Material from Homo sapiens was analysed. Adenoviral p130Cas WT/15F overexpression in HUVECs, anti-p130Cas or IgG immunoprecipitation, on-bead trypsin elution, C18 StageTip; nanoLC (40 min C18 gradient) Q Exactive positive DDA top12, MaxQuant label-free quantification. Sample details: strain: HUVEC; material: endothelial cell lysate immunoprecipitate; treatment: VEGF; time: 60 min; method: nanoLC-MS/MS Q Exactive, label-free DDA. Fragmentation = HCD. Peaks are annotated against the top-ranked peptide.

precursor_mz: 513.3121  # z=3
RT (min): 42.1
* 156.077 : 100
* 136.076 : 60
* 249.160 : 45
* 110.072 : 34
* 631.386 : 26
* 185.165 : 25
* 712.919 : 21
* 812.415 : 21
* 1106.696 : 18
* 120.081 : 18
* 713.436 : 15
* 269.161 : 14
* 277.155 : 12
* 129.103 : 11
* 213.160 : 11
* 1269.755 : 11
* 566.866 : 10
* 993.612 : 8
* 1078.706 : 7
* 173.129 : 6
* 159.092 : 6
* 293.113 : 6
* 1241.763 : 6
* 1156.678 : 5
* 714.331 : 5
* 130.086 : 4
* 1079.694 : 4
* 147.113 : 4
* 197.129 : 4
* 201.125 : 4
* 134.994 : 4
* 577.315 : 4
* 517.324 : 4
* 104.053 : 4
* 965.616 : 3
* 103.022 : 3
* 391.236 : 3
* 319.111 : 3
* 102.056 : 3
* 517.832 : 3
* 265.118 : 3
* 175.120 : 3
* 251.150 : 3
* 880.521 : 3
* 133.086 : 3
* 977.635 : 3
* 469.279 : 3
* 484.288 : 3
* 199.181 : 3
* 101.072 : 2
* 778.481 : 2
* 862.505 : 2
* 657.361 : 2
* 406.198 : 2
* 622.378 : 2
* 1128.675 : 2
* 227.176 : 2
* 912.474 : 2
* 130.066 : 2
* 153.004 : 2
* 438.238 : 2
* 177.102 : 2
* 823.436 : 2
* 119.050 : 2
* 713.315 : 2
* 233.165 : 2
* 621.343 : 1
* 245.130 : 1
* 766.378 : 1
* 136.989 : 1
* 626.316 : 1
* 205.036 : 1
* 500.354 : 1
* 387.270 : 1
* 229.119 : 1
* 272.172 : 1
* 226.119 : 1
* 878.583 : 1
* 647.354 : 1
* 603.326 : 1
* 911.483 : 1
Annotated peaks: 156.077 [y1], 269.161 [y2], 469.279 [y4], 778.481 [y7], 517.324 [y9^2], 566.866 [y10^2], 631.386 [y11^2], 712.919 [y12^2], 277.155 [b2], 406.198 [b3], 1156.678 [b10], 1269.755 [b11], 251.150 [y2-H2O], 622.378 [y11-H2O^2], 249.160 [a2], 1128.675 [a10], 1241.763 [a11], 173.129 [int(SL-CO)], 185.165 [int(LV-CO)], 199.181 [int(LL-CO)], 201.125 [int(SL)], 213.160 [int(LV)], 227.176 [int(LL)], 229.119 [int(EV)], 265.118 [int(YE-CO)], 293.113 [int(YE)], 484.288 [int(EVVR)], 102.056 [E immonium], 110.072 [H immonium], 136.076 [Y immonium]
Leading candidate: IYEVVRPLVSLLH
How sure: high
Runners-up: nothing close
Monoisotopic mass: 1536.9028 Da
Bond coverage: 9 of 12
Protein match: Protein unc-45 homolog A (UNC45A, Q9H3U1)
Location: 730-742
Organism: Homo sapiens
Precursor neutral mass: 1536.914 Da
Order not shown by the fragments: V5-R6, P7-V9